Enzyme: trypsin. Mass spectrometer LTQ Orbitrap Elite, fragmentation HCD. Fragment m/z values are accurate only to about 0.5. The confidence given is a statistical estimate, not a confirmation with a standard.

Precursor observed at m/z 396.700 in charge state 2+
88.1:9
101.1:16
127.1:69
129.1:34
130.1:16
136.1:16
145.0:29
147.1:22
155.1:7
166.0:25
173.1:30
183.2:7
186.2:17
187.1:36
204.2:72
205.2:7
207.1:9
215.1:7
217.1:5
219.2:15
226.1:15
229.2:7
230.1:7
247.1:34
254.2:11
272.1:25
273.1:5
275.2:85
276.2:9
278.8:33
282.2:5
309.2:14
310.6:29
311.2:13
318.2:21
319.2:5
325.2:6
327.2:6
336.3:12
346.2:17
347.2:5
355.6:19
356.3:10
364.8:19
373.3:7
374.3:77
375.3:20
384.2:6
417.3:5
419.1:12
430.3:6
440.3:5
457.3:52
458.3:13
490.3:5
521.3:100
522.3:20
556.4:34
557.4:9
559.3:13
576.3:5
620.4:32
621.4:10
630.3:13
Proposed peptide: GDVM[+15.9949]VAGK
Confidence: 99%
Alternative assignments: -
PTMs: oxidation on M4
Chemical formula: C32H57N9O12S
Matched intensity: 47%
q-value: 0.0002
Protein match: 3-isopropylmalate dehydratase small subunit (leuD, B8I4G1)
Protein's organism: Ruminiclostridium cellulolyticum
Observed mass: 791.385 Da
What each peak is:
88.1:9 (?)
101.1:16 (?)
127.1:69 (?)
129.1:34 (y1-H2O)
130.1:16 (?)
136.1:16 (?)
145.0:29 (a2)
147.1:22 (y1)
155.1:7 (b2-H2O)
166.0:25 (?)
173.1:30 (b2)
183.2:7 (?)
186.2:17 (y2-H2O)
187.1:36 (?)
204.2:72 (y2)
205.2:7 (?)
207.1:9 (?)
215.1:7 (?)
217.1:5 (?)
219.2:15 (?)
226.1:15 (?)
229.2:7 (?)
230.1:7 (?)
247.1:34 (?)
254.2:11 (b3-H2O)
272.1:25 (b3)
273.1:5 (?)
275.2:85 (y3)
276.2:9 (?)
278.8:33 (?)
282.2:5 (?)
309.2:14 (?)
310.6:29 (?)
311.2:13 (?)
318.2:21 (?)
319.2:5 (?)
325.2:6 (?)
327.2:6 (?)
336.3:12 (?)
346.2:17 (?)
347.2:5 (?)
355.6:19 (?)
356.3:10 (?)
364.8:19 (?)
373.3:7 (?)
374.3:77 (y4)
375.3:20 (y4 M+1)
384.2:6 (?)
417.3:5 (?)
419.1:12 (b4)
430.3:6 (?)
440.3:5 (?)
457.3:52 (?)
458.3:13 (?)
490.3:5 (a5)
521.3:100 (y5)
522.3:20 (y5 M+1)
556.4:34 (?)
557.4:9 (?)
559.3:13 (?)
576.3:5 (?)
620.4:32 (y6)
621.4:10 (y6 M+1)
630.3:13 (?)